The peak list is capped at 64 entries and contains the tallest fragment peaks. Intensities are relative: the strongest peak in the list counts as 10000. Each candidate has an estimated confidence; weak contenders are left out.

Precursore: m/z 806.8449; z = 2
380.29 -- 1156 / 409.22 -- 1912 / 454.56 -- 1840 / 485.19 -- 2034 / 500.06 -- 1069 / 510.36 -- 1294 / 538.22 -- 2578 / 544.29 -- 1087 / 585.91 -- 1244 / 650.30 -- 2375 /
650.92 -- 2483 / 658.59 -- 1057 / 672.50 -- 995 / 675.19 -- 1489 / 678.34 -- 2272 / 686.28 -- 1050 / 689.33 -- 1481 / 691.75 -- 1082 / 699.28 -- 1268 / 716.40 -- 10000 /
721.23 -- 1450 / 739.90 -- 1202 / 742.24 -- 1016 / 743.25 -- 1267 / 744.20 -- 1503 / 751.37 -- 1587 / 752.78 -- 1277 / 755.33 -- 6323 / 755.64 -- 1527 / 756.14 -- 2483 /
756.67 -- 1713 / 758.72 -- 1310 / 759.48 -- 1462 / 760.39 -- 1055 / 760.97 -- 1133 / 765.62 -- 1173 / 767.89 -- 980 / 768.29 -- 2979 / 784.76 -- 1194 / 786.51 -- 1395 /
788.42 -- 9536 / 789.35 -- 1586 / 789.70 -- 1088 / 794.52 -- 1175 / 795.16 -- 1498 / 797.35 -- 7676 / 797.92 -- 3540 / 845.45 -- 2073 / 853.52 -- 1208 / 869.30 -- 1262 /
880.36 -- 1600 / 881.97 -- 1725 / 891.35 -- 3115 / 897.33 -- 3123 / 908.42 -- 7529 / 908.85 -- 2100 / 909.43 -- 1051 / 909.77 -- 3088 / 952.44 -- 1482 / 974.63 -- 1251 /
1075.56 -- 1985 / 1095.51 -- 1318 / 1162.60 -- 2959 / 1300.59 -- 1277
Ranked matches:
1. NYMETEEPSASQAR (90%)
Mods: none | Elemental formula: C65H101N19O27S | Theoretical neutral mass: 1611.6835 Da | Protein's organism: Prymnesium parvum
Ions assigned: 716.40 is y7+; 845.45 is y8+ +E; 974.63 is y9+ +E; 1075.56 is y10+ +T; 409.22 is b3+ +NYM; 538.22 is b4+ +E; 768.29 is b6+ +TE; 897.33 is b7+ +E; 751.37 is b6-NH3+; 880.36 is b7-NH3+; 797.35 is parent-H2O++

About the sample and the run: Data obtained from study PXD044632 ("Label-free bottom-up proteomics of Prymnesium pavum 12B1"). Species of origin: Prymnesium parvum. Conditions of this sample: strain: 12B1; material: lyophilized cell pellet; extract: tryptic peptides (urea/SDS lysate). Digested with trypsin. How were the spectra acquired? On Orbitrap Fusion, using CID. Fragment masses are of low resolution, good to about 0.5 m/z.